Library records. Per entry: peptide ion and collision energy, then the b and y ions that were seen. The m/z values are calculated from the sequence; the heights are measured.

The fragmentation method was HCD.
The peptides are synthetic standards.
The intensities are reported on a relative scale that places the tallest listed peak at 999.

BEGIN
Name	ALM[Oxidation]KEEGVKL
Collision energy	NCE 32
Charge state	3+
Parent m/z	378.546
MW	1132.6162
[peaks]
132.102:230[y1+] 185.128:280[b2+] 260.197:999[y2+] 332.164:30[b3+] 359.265:50[y3+]
401.737:110[y7++] 416.287:240[y4+] 475.255:430[y8++] 531.797:80[y9++] 545.329:170[y5+]
674.372:340[y6+] 802.467:330[y7+] 949.502:40[y8+]
END

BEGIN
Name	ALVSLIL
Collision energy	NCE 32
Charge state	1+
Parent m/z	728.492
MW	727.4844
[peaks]
185.128:999[b2+] 245.186:390[y2+] 284.197:593[b3+] 371.229:796[b4+] 484.313:796[b5+]
597.397:219[b6+]
END

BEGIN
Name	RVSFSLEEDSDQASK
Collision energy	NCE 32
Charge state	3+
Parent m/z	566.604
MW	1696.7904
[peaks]
147.113:120[y1+] 234.145:200[y2+] 256.177:20[b2+] 289.158:20[b5++] 305.182:180[y3+]
343.209:40[b3+] 433.241:170[y4+] 490.277:220[b4+] 548.267:190[y5+] 577.309:999[b5+]
635.299:370[y6+] 690.393:989[b6+] 697.315:40[b12++] 750.326:569[y7+] 819.436:509[b7+]
879.369:589[y8+] 948.479:60[b8+] 1008.412:240[y9+] 1063.505:20[b9+]
END

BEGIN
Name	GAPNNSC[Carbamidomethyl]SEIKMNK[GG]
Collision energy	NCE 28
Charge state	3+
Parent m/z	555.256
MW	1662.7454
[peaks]
129.066:189[b2+] 226.119:40[b3+] 261.156:216[y1+] 340.162:27[b4+] 374.213:13[y5++]
375.199:67[y2+] 506.239:67[y3+] 605.781:108[y9++] 634.334:189[y4+] 662.803:135[y10++]
719.824:121[y11++] 747.418:148[y5+] 768.351:999[y12++] 876.461:67[y6+] 963.493:81[y7+]
1030.426:27[b10+] 1123.523:40[y8+] 1210.555:27[y9+]
END

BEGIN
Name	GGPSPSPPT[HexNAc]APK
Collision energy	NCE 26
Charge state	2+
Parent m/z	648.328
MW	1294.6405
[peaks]
147.113:10[y1+] 212.103:100[b3+] 244.166:130[y2+] 299.135:579[b4+] 315.203:40[y3+]
396.188:70[b5+] 407.221:90[y6++] 483.220:150[b6+] 499.264:380[y8++] 591.306:260[y10++]
619.817:10[y11++] 813.435:300[y6+] 900.467:90[y7+] 997.520:999[y8+] 1084.552:90[y9+]
END

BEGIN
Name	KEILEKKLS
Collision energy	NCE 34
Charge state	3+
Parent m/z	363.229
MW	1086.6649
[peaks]
106.050:999[y1+] 258.145:391[b2+] 347.229:695[y3+] 371.229:695[b3+] 415.771:217[y7++]
475.324:521[y4+] 604.366:304[y5+] 717.451:348[y6+] 741.451:174[b6+]
END

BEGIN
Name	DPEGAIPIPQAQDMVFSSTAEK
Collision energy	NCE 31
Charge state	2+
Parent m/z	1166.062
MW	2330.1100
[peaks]
147.113:20[y1+] 213.087:50[b2+] 276.155:20[y2+] 342.130:50[b3+] 399.151:130[b4+]
448.240:20[y4+] 470.188:999[b5+] 535.272:40[y5+] 583.272:500[b6+] 622.304:60[y6+]
680.325:70[b7+] 769.373:130[y7+] 769.861:310[y14++] 793.409:50[b8+] 868.441:60[y8+]
874.930:20[y16++] 931.472:40[y17++] 999.482:90[y9+] 1114.509:60[y10+] 1242.567:50[y11+]
1313.604:80[y12+] 1441.663:10[y13+] 1538.716:460[y14+] 1651.800:20[y15+] 1748.852:420[y16+]
END

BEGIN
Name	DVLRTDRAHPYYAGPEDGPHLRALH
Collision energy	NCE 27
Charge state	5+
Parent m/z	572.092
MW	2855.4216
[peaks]
156.077:350[y1+] 414.551:524[y11+++] 422.251:25[y7++] 433.558:300[y12+++] 442.230:225[b11+++]
450.762:300[y8++] 457.237:25[y13+++] 496.585:250[b12+++] 508.275:275[y9++] 520.264:175[b13+++]
532.783:999[b9++] 539.271:175[b14+++] 572.797:475[y10++] 581.310:75[b10++] 598.297:250[y16+++]
621.323:425[y11++] 649.834:549[y12++] 652.978:75[b17+++] 662.841:425[b11++] 685.352:400[y13++]
700.362:25[b6+] 744.373:300[b12++] 766.884:250[y14++] 779.892:225[b13++] 808.402:400[b14++]
848.416:50[y15++] 900.516:50[y8+]
END

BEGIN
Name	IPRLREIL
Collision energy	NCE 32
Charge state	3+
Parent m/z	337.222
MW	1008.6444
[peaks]
132.102:110[y1+] 245.186:20[y2+] 318.719:70[b5++] 367.245:20[b3+] 383.240:150[b6++]
400.261:50[y6++] 439.782:30[b7++] 448.787:999[y7++] 530.330:50[y4+] 643.414:110[y5+]
765.473:10[b6+]
END

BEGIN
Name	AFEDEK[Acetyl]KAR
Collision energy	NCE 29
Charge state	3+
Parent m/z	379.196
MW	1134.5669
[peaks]
175.119:390[y1+] 219.113:180[b2+] 246.156:689[y2+] 272.682:430[y4++] 337.203:260[y5++]
374.251:759[y3+] 394.717:779[y6++] 459.238:999[y7++] 532.772:639[y8++] 544.357:500[y4+]
673.399:380[y5+] 788.426:609[y6+] 917.469:160[y7+]
END

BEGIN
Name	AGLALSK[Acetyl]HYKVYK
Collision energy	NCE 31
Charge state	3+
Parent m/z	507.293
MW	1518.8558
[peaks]
129.066:60[b2+] 147.113:100[y1+] 242.150:230[b3+] 310.176:190[y2+] 313.187:50[b4+]
409.245:70[y3+] 419.235:30[y6++] 504.287:90[y7++] 537.340:40[y4+] 547.803:380[y8++]
604.345:619[y9++] 639.864:999[y10++] 696.406:180[y11++] 700.403:80[y5+] 724.917:380[y12++]
837.462:130[y6+] 1007.567:50[y7+] 1094.599:120[y8+]
END